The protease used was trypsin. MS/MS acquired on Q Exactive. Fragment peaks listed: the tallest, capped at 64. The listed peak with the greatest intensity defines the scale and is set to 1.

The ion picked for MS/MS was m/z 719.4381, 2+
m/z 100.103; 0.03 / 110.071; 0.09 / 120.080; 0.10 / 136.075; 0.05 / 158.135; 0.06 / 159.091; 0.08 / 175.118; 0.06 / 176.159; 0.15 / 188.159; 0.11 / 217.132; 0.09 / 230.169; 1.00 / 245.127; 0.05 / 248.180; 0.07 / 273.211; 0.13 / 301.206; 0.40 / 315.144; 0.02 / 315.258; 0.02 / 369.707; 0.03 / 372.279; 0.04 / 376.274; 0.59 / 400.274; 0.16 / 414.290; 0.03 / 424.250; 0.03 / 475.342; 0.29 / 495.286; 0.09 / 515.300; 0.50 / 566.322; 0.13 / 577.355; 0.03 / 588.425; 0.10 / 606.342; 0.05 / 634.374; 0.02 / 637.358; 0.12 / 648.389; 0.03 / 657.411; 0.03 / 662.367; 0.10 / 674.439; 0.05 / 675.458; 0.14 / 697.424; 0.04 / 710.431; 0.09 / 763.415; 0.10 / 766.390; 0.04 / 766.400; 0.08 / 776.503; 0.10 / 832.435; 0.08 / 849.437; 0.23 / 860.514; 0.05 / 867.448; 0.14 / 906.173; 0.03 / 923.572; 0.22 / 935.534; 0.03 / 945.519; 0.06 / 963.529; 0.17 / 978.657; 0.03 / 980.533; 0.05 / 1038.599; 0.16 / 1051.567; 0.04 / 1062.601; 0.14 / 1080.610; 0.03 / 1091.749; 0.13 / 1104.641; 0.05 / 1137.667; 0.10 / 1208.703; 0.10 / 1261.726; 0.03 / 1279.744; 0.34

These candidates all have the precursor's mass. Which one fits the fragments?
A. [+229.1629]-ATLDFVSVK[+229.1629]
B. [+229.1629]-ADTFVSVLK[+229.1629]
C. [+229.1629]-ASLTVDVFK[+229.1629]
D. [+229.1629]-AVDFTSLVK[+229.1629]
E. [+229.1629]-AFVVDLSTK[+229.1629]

D. Matched b and y ions per candidate: 6 for A, 7 for B, 4 for C, 15 for D and 4 for E.

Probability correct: 99%
Fragment annotation: y1 = 376.27, y2 = 475.34, y3 = 588.43, y4 = 675.46, y5 = 776.50, y6 = 923.57, y7 = 1038.60, y8 = 1137.67, b1 = 301.21, b2 = 400.27, b3 = 515.30, b4 = 662.37, b5 = 763.42, b7 = 963.53, b8 = 1062.60, b6-H2O = 832.44, b7-H2O = 945.52, a1 = 273.21, a2 = 372.28, a4 = 634.37, a7 = 935.53, p-H2O++ = 710.43, imm. F = 120.08, cleaved tag = 230.17